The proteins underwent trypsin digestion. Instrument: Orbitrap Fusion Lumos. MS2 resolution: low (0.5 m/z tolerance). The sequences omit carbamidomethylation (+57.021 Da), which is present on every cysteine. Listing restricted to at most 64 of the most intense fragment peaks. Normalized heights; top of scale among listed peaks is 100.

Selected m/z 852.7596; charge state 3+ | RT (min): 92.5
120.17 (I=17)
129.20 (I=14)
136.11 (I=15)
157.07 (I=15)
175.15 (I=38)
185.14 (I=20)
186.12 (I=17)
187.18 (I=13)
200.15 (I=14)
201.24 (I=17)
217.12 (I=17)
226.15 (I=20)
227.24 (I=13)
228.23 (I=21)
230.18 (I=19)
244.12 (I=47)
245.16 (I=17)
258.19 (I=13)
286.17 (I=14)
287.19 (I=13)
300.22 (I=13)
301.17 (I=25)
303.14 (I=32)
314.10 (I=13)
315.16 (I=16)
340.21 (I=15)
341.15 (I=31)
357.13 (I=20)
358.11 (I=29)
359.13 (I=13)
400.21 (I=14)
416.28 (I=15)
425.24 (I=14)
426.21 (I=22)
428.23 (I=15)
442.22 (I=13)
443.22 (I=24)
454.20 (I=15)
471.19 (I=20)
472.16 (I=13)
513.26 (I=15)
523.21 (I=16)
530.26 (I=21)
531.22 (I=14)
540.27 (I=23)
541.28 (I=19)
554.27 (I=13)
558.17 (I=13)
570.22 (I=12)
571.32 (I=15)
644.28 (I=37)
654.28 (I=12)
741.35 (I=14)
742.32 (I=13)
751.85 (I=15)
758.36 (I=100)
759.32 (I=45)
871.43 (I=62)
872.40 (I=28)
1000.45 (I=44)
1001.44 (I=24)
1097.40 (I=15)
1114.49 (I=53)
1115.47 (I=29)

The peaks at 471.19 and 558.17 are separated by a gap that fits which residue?
With a residue mass of 87.03, serine (S) matches the gap of 86.98.

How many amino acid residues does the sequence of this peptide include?
Its length is 24 residues.

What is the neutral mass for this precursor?
A neutral mass of 2555.257 Da follows from (m/z − 1.00728) × 3.

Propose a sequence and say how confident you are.
ANDGISIAQTTEGALNEINNNLQR
Posterior probability: 99%

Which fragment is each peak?
758.36 = y6, 871.43 = y7, 1114.49 = y9, 759.32 = y6 isotope, 1000.45 = y8, 175.15 = y1, 644.28 = y5, 303.14 = y2, 341.15 = b4-NH3, 358.11 = b4, 1115.47 = y9 isotope, 872.40 = y7 isotope, 301.17 = b3, 443.22 = a5, 1001.44 = y8 isotope, 530.26 = y4, 471.19 = b5, 513.26 = y4-NH3, 416.28 = y3, 157.07 = y1-H2O, 454.20 = b5-NH3, 741.35 = y6-NH3, 558.17 = b6, 654.28 = b7-NH3

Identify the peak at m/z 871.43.
m/z 871.43 represents y7, namely the last 7 residues (INNNLQR), charge 1+.

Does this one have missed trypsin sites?
No site was missed.

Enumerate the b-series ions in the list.
b3, b4, b5 and b6.

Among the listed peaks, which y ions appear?
y1, y2, y3, y4, y5, y6, y7, y8 and y9.